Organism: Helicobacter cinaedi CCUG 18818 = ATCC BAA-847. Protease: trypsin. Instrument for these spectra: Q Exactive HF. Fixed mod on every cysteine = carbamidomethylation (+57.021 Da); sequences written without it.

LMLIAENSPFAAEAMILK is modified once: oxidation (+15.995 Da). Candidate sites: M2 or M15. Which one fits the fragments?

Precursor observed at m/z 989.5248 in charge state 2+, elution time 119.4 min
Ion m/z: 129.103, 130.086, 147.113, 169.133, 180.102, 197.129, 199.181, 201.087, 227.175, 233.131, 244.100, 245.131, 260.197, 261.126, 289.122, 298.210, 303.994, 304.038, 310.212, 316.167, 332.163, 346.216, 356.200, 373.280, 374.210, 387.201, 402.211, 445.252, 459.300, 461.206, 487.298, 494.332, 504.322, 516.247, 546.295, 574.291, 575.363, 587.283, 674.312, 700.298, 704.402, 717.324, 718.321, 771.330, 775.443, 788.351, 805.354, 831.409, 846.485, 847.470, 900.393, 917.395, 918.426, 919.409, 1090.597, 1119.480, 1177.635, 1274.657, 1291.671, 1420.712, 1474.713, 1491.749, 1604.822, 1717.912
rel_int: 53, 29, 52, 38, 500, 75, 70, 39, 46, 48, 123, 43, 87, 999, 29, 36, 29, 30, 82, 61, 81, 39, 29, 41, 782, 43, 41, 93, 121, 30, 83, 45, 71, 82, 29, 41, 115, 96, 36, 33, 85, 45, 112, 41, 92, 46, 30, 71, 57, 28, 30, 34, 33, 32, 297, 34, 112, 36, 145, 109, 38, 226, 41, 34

Answer: M2 (LM(+15.99)LIAENSPFAAEAMILK). The site that agrees with b2 at 261.126, b3 at 374.210 and y10 at 1090.597 is M2 and not M15.

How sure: very strong, 99%
Peak labels: 129.103 y1-H2O | 130.086 y1-NH3 | 147.113 y1 | 197.129 b2-CH4SO | 199.181 int LI-CO | 201.087 int AE | 227.175 int LI | 233.131 a2 | 245.131 int PF | 260.197 y2 | 261.126 b2 | 298.210 int LIA | 310.212 b3-CH4SO | 316.167 int PFA | 346.216 a3 | 356.200 b3-H2O | 373.280 y3 | 374.210 b3 | 387.201 int PFAA | 459.300 a4 | 487.298 b4 | 494.332 b5-CH4SO | 504.322 y4 | 516.247 int PFAAE | 575.363 y5 | 587.283 int PFAAEA | 704.402 y6 | 775.443 y7 | 846.485 y8 | 1090.597 y10 | 1177.635 y11 | 1274.657 b12 | 1291.671 y12 | 1420.712 y13 | 1474.713 b14 | 1491.749 y14 | 1604.822 y15 | 1717.912 y16